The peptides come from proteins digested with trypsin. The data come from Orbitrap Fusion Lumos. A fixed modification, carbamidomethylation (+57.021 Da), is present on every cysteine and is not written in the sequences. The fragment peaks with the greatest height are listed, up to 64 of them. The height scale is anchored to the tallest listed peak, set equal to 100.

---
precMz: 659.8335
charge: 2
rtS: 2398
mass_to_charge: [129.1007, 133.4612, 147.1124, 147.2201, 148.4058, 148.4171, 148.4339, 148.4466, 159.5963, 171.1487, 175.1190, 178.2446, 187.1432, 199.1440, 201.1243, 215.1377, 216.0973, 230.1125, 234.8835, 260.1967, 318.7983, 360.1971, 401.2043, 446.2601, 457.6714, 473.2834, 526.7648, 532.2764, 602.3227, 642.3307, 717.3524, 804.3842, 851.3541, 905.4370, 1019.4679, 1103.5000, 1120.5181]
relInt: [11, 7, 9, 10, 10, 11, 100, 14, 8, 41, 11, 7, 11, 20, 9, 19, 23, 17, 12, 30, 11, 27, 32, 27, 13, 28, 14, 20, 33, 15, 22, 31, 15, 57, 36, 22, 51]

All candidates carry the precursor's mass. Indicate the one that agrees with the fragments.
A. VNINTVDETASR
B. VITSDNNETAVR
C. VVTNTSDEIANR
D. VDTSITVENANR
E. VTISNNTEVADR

Chosen: C (VVTNTSDEIANR).

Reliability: 0.99
Fragment matches:
171.1487,a2
175.1190,y1
199.1440,b2
201.1243,int. VT
216.0973,int. TN
360.1971,y3
473.2834,y4
602.3227,b6
717.3524,b7
804.3842,y7
905.4370,y8
1019.4679,y9
1103.5000,y10-NH3
1120.5181,y10